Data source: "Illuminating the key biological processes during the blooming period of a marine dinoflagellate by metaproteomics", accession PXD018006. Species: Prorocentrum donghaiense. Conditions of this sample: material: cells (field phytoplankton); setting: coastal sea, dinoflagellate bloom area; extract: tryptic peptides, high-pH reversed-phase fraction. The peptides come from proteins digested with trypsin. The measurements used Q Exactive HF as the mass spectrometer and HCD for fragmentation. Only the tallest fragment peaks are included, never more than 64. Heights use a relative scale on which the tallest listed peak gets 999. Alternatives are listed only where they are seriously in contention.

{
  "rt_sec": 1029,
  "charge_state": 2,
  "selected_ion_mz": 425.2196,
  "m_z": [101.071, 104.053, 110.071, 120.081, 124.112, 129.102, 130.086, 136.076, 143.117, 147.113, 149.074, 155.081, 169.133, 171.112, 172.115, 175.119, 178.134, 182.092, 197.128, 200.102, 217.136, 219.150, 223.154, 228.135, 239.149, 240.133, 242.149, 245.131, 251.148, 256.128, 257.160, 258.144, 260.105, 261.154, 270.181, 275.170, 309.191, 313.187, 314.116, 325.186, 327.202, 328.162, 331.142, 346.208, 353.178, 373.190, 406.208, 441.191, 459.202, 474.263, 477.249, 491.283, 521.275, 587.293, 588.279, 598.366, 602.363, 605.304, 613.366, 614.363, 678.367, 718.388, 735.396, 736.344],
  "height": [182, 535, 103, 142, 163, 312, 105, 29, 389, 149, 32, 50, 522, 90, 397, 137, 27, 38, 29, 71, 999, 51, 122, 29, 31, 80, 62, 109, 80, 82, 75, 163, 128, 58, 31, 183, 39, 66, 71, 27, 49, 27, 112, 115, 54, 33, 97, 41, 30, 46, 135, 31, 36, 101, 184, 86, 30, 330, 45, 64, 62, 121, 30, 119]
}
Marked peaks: y1+ 147.11, y2+ 275.17, y3+ 406.21, y4+ 477.25, y5+ 605.30, y6+ 718.39, b2+ 245.13, b3+ 373.19, y1-H2O+ 129.10, y1-NH3+ 130.09, y2-H2O+ 257.16, y2-NH3+ 258.14, y5-NH3+ 588.28, a2+ 217.14, int LQA 313.19, int QAM 331.14, int QAMQ 459.20, immonium Q 101.07, immonium M 104.05
Suggested sequence: MLQAMQK - 99%
Mods: none | Error: -0.2 ppm | Cleavages seen: 6 of 6 | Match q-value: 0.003 | Peptide ends: one end was not made by the enzyme | Order not shown by the fragments: none